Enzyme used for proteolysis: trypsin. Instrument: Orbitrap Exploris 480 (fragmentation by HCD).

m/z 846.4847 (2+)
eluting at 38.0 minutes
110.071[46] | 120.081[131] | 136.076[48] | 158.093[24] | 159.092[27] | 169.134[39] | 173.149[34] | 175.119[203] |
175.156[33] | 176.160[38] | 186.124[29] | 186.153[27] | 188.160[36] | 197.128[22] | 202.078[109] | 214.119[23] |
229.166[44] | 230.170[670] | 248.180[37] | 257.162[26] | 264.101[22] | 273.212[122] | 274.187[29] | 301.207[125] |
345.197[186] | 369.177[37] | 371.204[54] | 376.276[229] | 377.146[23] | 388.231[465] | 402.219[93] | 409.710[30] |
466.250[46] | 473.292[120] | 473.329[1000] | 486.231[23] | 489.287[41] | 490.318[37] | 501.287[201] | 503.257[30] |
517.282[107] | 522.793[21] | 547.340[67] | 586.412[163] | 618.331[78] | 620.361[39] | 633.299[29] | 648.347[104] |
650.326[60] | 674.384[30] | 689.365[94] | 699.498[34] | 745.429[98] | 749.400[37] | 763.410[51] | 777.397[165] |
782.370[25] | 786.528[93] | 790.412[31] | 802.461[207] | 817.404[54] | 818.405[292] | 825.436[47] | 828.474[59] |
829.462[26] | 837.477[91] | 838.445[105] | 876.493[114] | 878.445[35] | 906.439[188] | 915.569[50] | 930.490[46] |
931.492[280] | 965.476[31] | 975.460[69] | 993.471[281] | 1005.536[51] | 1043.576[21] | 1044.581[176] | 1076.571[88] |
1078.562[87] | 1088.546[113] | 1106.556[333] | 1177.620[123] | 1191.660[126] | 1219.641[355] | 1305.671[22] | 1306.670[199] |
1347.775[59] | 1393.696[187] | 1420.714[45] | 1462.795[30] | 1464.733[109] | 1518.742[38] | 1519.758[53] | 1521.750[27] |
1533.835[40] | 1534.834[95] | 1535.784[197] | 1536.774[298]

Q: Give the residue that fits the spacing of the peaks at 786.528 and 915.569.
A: The gap is 129.041, which matches glutamate (E), residue mass 129.043.

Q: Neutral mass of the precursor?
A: M = (m/z − 1.00728) × 2 = 1690.955 Da.

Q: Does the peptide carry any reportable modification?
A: The answer is yes: a TMT 6/10/11-plex tag on the N-terminus and a TMT 6/10/11-plex tag on K11.

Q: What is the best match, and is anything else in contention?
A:
- [TMT6plex]-DGVFEESLLPK[TMT6plex], probability 99%

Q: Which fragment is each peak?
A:
m/z 120.081: Imm-F
m/z 230.170: intact tag
m/z 345.197: b1
m/z 376.276: y1
m/z 402.219: b2
m/z 473.292: a3
m/z 473.329: y2
m/z 501.287: b3
m/z 586.412: y3
m/z 674.384: y10(2+)
m/z 699.498: y4
m/z 749.400: a5
m/z 777.397: b5
m/z 786.528: y5
m/z 837.477: p-18(2+)
m/z 878.445: a6
m/z 906.439: b6
m/z 915.569: y6
m/z 965.476: a7
m/z 975.460: b7-18
m/z 993.471: b7
m/z 1078.562: a8
m/z 1088.546: b8-18
m/z 1106.556: b8
m/z 1219.641: b9
m/z 1347.775: y10

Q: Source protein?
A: Quinol:cytochrome C oxidoreductase (AOB46_08640, A0A0N0ZWH1, Chryseobacterium indologenes), residues 86 to 96; it is shared, with other genes numbering 2.